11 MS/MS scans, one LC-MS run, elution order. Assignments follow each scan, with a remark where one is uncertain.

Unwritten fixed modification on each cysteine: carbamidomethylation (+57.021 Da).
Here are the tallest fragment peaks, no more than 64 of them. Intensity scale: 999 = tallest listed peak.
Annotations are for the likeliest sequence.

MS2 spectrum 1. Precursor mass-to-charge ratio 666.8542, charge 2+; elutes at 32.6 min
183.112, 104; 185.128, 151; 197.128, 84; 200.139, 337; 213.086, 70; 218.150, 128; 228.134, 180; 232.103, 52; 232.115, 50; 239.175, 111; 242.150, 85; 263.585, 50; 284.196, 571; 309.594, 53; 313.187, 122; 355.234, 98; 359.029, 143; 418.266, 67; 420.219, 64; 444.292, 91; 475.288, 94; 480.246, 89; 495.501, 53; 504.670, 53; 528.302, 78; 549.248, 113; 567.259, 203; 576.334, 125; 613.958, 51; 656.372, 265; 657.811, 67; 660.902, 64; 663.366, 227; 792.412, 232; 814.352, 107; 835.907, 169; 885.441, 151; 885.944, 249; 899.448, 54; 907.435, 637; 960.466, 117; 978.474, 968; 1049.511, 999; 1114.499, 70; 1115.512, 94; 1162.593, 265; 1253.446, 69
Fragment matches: 218.15: y2+, 475.29: y4+, 978.47: y9+, 1049.51: y10+, 1162.59: y11+, 284.20: b3+, 355.23: b4+, 200.14: y2-H2O+, 960.47: y9-H2O+
First choice: GLLATGTDEEKAK - 90%
Modifications: none; Elemental formula: C56H97N15O22; Explained intensity: 43%; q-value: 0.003; Protein match: Putative curved DNA-binding protein (CTHT_0023380, G0S4S7); Termini: one end was not made by the enzyme

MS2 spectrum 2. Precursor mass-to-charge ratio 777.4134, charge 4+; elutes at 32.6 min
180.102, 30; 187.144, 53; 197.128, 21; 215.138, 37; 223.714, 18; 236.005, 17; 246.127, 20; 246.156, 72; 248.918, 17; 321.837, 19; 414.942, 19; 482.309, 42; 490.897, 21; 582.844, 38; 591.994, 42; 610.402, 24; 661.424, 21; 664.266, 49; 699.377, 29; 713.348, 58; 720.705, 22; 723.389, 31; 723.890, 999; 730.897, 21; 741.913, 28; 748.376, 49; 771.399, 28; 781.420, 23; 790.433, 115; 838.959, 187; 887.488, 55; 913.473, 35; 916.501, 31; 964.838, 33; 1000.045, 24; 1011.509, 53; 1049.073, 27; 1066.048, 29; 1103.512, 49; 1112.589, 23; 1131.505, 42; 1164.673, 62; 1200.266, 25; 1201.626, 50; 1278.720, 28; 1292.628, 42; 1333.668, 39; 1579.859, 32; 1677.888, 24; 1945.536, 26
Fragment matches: 482.31: y4+, 610.40: y5+, 1164.67: y10+, 582.84: y10++, 1278.72: y11+, 741.91: y13++, 1579.86: y14+, 790.43: y14++, 838.96: y15++, 887.49: y16++, 591.99: y16+++, 1000.05: y19++, 699.38: y20+++, 1112.59: y22++, 964.84: y28+++, 215.14: b2+, 1011.51: b10+, 1333.67: b14+, 781.42: y14-H2O++, 197.13: b2-H2O+, 187.14: a2+
First choice: LTTETVTHAGPPAGPPPGFNPEEAKKPLPR - 90%
Modifications: none; Elemental formula: C140H220N38O42; Explained intensity: 34%; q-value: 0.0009; Protein match: Letm1 RBD domain-containing protein (CTHT_0073430, G0SHU7); Termini: one end was not made by the enzyme

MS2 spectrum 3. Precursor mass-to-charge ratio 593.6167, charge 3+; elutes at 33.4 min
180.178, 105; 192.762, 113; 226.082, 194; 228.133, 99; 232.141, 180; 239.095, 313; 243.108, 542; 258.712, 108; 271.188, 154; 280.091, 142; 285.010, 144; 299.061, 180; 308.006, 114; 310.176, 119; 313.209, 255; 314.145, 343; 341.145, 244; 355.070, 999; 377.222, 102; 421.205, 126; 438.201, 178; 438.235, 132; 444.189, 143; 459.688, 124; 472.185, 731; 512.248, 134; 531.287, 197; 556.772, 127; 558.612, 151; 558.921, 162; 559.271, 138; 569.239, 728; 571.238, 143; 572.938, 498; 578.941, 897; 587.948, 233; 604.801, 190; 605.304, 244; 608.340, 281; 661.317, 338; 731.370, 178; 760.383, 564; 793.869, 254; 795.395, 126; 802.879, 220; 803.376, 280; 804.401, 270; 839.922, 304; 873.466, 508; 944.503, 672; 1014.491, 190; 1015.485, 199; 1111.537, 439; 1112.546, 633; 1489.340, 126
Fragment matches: 310.18: y2+, 438.24: y3+, 608.34: y5+, 1014.49: y9+, 1111.54: y10+, 604.80: y11++, 341.15: b3+, 472.19: b4+, 569.24: b5+, 421.21: y3-NH3+, 444.19: a4+, 605.30: y11++ isotope, 1112.55: y10+ isotope
First choice: PQDMPPPGGYEAVQYK isolated at M+2 - 99%
Modifications: none; Elemental formula: C80H117N19O25S; Explained intensity: 27%; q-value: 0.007; Protein match: NADH dehydrogenase [ubiquinone] 1 alpha subcomplex subunit 13 (CTHT_0049240, G0SB83)

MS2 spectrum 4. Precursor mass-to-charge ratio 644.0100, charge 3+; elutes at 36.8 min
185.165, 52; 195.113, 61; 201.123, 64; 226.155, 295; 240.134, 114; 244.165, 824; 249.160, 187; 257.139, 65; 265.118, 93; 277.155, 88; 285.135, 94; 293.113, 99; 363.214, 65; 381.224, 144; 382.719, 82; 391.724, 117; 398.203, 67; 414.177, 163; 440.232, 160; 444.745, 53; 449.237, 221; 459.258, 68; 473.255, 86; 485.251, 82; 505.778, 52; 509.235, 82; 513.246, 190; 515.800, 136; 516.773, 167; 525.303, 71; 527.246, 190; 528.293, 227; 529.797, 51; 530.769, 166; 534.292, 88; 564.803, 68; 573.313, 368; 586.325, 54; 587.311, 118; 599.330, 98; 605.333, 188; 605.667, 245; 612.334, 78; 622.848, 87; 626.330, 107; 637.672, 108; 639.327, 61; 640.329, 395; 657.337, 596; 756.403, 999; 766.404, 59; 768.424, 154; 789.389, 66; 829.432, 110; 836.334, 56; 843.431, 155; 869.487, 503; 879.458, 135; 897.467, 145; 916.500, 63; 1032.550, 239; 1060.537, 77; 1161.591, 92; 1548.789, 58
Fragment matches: 244.17: y2+, 381.22: y3+, 528.29: y4+, 657.34: y5+, 756.40: y6+, 869.49: y7+, 1032.55: y8+, 1161.59: y9+, 766.40: y12++, 586.33: y14+++, 605.33: y15+++, 398.20: b4+, 527.25: b5+, 640.33: b6+, 768.42: b7+, 897.47: b8+, 449.24: b8++, 1060.54: b9+, 530.77: b9++, 587.31: b10++, 1548.79: b13+, 843.43: b14++, 226.16: y2-H2O+, 363.21: y3-H2O+, 639.33: y5-H2O+, 509.24: b5-H2O+, 879.46: b8-H2O+, 440.23: b8-H2O++, 612.33: a6+, 637.67: precursor-H2O+++, 249.16: internal YL-CO, 257.14: internal FH-CO, 265.12: internal EY-CO, 277.16: internal YL, 285.14: internal FH, 293.11: internal EY, 414.18: internal EFH, 513.25: internal VEFH, 534.29: internal LKEY, 605.67: y15+++ isotope
First choice: DGPKELKEYLVEFHPK isolated at M+1 - 99%
Modifications: none; Elemental formula: C90H137N21O26; Explained intensity: 78%; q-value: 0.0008; Protein match: Cytochrome c oxidase-like protein (CTHT_0014210, G0S1N2)

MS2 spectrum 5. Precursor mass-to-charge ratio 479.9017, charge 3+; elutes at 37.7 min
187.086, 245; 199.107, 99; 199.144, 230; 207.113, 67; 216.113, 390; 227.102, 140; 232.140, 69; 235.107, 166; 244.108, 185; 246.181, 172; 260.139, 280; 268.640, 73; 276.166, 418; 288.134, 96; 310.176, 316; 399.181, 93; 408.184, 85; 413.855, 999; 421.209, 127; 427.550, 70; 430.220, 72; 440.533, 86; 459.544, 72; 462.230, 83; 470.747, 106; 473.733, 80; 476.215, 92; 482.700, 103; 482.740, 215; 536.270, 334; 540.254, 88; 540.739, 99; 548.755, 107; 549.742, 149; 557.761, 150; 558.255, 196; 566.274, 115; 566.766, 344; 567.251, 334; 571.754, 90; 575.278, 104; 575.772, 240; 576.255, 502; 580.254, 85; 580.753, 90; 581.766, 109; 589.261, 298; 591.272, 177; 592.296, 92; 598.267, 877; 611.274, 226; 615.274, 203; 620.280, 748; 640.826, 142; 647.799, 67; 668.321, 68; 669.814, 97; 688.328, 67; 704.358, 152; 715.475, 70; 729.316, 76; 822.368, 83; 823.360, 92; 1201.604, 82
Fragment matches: 276.17: y2+, 571.75: y9++, 620.28: y10++, 413.86: y10+++, 669.81: y11++, 199.14: b2+, 611.27: y10-H2O++
First choice: VVPEELLQTDTR + a calcium ion in place of two protons (+37.947 Da) (site open) - 30%

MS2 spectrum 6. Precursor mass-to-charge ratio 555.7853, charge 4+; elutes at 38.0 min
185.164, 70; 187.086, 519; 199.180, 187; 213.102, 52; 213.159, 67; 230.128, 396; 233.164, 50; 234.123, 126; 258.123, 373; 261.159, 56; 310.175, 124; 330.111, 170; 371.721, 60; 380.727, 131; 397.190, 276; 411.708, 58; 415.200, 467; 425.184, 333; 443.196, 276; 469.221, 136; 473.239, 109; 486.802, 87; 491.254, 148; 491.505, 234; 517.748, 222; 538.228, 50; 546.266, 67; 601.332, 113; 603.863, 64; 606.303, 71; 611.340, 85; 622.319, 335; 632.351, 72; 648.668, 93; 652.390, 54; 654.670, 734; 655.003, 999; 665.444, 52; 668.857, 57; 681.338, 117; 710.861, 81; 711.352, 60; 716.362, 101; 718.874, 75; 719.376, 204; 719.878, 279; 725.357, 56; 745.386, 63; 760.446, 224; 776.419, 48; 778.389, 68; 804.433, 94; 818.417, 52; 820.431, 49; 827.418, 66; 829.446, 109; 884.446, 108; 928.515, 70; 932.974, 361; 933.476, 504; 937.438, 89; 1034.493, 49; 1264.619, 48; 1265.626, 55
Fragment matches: 310.18: y2+, 473.24: y3+, 601.33: y4+, 716.36: y5+, 829.45: y6+, 928.52: y7+, 884.45: y14++, 932.97: y15++, 622.32: y15+++, 654.67: y16+++, 491.25: y16++++, 258.12: b2+, 230.13: a2+, 725.36: internal PEIRDN, 491.51: y16++++ isotope, 655.00: y16+++ isotope, 933.48: y15++ isotope
First choice: AWPPEIRDNPDVLDKYYK isolated at M+1 - 99%
Modifications: none; Elemental formula: C103H151N25O30; Explained intensity: 46%; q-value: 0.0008; Protein match: Cholesterol oxidase (CTHT_0027980, G0S7F7)

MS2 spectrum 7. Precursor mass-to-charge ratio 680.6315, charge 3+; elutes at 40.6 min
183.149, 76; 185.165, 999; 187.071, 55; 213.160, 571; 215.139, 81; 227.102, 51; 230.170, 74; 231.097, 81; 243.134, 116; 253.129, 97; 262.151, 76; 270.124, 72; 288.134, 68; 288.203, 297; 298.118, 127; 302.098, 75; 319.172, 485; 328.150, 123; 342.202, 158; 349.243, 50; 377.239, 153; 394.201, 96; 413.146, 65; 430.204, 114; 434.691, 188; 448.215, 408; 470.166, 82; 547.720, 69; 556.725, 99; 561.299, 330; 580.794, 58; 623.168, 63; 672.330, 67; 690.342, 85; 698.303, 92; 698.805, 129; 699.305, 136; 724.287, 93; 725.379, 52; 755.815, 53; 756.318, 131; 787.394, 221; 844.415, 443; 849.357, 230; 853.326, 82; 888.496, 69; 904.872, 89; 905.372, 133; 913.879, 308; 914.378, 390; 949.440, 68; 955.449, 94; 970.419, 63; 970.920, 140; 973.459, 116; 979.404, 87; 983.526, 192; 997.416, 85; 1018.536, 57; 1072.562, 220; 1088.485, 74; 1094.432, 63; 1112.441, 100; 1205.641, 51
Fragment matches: 262.15: y2+, 319.17: y3+, 448.22: y4+, 561.30: y5+, 690.34: y6+, 787.39: y7+, 394.20: y7++, 844.42: y8+, 973.46: y9+, 1112.44: y10+, 556.73: y10++, 213.16: b2+, 342.20: b3+, 430.20: y4-H2O+, 672.33: y6-H2O+, 955.45: y9-H2O+, 1094.43: y10-H2O+, 547.72: y10-H2O++, 185.17: a2+, 187.07: internal GE, 215.14: internal LE-CO, 227.10: internal PE, 243.13: internal LE, 302.10: internal DGE
First choice: VLEWDGEVDEGPELEGSR with an aluminium ion in place of three protons (+23.958 Da) (unlocalised) - 90%
Protein match: NADH-ubiquinone oxidoreductase-like protein (CTHT_0029890, G0S8H4)

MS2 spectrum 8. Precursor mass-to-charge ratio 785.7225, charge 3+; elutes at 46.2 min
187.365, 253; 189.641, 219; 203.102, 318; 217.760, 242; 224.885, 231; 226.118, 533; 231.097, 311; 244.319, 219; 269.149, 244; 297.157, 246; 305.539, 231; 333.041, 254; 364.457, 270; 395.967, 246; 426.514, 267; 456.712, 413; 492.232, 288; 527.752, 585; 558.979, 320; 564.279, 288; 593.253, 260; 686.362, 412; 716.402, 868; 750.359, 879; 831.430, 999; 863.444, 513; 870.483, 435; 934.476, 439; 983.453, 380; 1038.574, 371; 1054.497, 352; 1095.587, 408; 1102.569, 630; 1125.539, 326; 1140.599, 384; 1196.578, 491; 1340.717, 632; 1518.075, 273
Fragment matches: 564.28: y4+, 750.36: y5+, 863.44: y6+, 934.48: y7+, 1102.57: y9+, 456.71: b9++, 983.45: b10+, 492.23: b10++, 1054.50: b11+, 527.75: b11++, 1125.54: b12+, 1196.58: b13+, 686.36: y5-CH4SO+, 870.48: y7-CH4SO+, 1038.57: y9-CH4SO+, 1095.59: y10-CH4SO+, 226.12: internal AGP, 297.16: internal AAGP
First choice: PSDYAHGLAAAAAGPAALWLM[Oxidation]ER - 90%
Modifications: oxidation on M21; Elemental formula: C105H159N29O31S; Explained intensity: 53%; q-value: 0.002; Protein match: NADH-ubiquinone oxidoreductase-like protein (CTHT_0011100, G0S0S8)

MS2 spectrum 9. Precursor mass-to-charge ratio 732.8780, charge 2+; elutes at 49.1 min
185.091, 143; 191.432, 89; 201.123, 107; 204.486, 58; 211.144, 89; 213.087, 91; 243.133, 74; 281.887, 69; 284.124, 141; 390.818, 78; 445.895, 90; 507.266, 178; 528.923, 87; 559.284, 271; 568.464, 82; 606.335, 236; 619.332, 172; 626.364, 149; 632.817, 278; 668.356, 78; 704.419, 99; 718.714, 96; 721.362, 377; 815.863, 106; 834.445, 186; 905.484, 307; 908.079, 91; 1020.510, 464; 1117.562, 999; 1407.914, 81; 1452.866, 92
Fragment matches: 507.27: y4+, 606.34: y5+, 721.36: y6+, 834.45: y7+, 905.48: y8+, 1020.51: y9+, 1117.56: y10+, 559.28: y10++, 632.82: y11++, 201.12: b2+, 185.09: internal PD-CO, 213.09: internal PD, 284.12: internal PDA
First choice: ISFPDAIDVFGQR - 99%
Modifications: none; Elemental formula: C67H101N17O20; Explained intensity: 69%; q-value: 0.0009; Protein match: Putative amino acid sensor-independent protein (CTHT_0033910, G0S623); Termini: one end was not made by the enzyme

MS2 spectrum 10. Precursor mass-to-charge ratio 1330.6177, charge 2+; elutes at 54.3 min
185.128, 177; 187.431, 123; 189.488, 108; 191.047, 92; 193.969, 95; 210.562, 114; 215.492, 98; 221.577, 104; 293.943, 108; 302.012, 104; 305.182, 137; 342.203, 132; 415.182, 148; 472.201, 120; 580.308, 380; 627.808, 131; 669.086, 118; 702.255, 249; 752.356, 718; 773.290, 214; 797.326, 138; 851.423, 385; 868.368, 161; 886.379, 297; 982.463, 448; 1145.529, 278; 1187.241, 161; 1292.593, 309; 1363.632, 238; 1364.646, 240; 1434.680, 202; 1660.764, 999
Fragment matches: 305.18: y3+, 580.31: y5+, 752.36: y7+, 851.42: y8+, 982.46: y9+, 1145.53: y10+, 1292.59: y11+, 1363.63: y12+, 1434.68: y13+, 1660.76: y15+, 185.13: b2+, 886.38: b9+, 868.37: b9-H2O+, 342.20: internal ILN[Deamidated], 415.18: internal LN[Deamidated]GE, 1364.65: y12+ isotope
First choice: AILN[Deamidated]GEGDDLPEAAFYMVGDFQSAK isolated at M+1 - 90%
Modifications: deamidation on N4; Elemental formula: C118H175N27O41S; Explained intensity: 72%; Protein match: ATP synthase subunit beta (CTHT_0006240, G0RYC9)

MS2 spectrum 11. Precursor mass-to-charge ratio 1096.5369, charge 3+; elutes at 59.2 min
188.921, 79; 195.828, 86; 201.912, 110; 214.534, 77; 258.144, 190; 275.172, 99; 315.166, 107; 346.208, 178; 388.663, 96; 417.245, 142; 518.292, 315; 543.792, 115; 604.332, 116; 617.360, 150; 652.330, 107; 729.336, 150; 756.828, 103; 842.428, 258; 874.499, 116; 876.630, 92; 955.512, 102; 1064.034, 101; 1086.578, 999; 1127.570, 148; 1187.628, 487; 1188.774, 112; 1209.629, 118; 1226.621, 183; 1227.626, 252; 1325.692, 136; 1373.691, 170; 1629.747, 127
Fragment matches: 275.17: y2+, 346.21: y3+, 417.25: y4+, 518.29: y5+, 617.36: y6+, 874.50: y9+, 1086.58: y11+, 543.79: y11++, 1187.63: y12+, 1373.69: y13+, 729.34: b8+, 842.43: b9+, 955.51: b10+, 1226.62: b13+, 1325.69: b14+, 258.14: y2-NH3+, 315.17: internal GGLS, 1227.63: b13+ isotope
First choice: N[Deamidated]GGLSGIEIIDGVVMVDDEWTPDSGLVTAAQK - 80%

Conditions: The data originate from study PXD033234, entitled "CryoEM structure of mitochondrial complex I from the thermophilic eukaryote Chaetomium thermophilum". The analysed material came from Thermochaetoides thermophila. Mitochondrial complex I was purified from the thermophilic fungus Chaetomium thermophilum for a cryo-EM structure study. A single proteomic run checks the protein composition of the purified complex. Recorded for this sample: material: purified mitochondrial complex I. Proteolysis: trypsin. Note that the data were acquired on Orbitrap Fusion Lumos with HCD fragmentation.